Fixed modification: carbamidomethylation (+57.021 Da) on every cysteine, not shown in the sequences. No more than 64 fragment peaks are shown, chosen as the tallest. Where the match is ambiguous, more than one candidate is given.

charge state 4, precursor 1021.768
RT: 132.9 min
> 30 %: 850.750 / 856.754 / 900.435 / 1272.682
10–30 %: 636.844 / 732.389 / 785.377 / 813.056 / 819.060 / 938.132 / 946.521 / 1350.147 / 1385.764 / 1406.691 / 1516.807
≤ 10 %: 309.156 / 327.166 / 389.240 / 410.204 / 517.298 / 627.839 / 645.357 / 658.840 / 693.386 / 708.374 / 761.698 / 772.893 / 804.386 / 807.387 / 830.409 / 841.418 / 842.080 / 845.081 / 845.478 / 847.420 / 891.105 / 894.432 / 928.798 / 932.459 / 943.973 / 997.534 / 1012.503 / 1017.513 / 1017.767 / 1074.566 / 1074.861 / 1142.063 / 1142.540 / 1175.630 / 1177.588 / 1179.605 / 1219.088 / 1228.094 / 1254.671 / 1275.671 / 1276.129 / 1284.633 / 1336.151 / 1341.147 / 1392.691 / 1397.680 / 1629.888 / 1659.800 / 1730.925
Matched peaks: 389.240 -> y3, 517.298 -> y5, 645.357 -> y6, 732.389 -> y7, 845.478 -> y8, 946.521 -> y9, 1175.630 -> y11, 1272.682 -> y12, 636.844 -> y12++, 1385.764 -> y13, 693.386 -> y13++, 1516.807 -> y14, 1629.888 -> y15, 1730.925 -> y16, 1179.605 -> b11, 658.840 -> b12++, 708.374 -> b13++, 772.893 -> b14++, 1659.800 -> b15, 830.409 -> b15++, 894.432 -> b17++, 943.973 -> b18++, 1012.503 -> b19++, 761.698 -> b22+++, 785.377 -> b23+++, 1228.094 -> b24++, 819.060 -> b24+++, 1284.633 -> b25++, 856.754 -> b25+++, 1350.147 -> b26++, 900.435 -> b26+++, 1406.691 -> b27++, 938.132 -> b27+++, 1254.671 -> y12-H2O, 627.839 -> y12-H2O++, 1219.088 -> b24-H2O++, 1341.147 -> b26-H2O++, 1397.680 -> b27-H2O++, 1017.513 -> precursor-NH3++++, 309.156 -> internal-PTQ-H2O, 327.166 -> internal-PTQ, 1017.767 -> precursor-NH3++++ M+1
Call: EGRVISHAISEHVEDAGVHSGDATLMLPTQTISQGAIEK (99%)
Molecular formula: C173H283N51O61S | Calculated monoisotopic mass: 4083.0331 Da | Explained intensity: 79% | Cleavages seen: 21 of 38 | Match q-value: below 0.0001 | Protein's organism: Mus musculus | Observed mass: 4083.043 Da

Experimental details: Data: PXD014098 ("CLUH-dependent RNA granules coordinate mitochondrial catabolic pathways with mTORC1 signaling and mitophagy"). Derived from Mus musculus. Recorded for this sample: material: primary hepatocytes; genotype: liver-specific Cluh knockout. Digestion protease: trypsin. Instrument used: Q Exactive. Fragmentation used: HCD.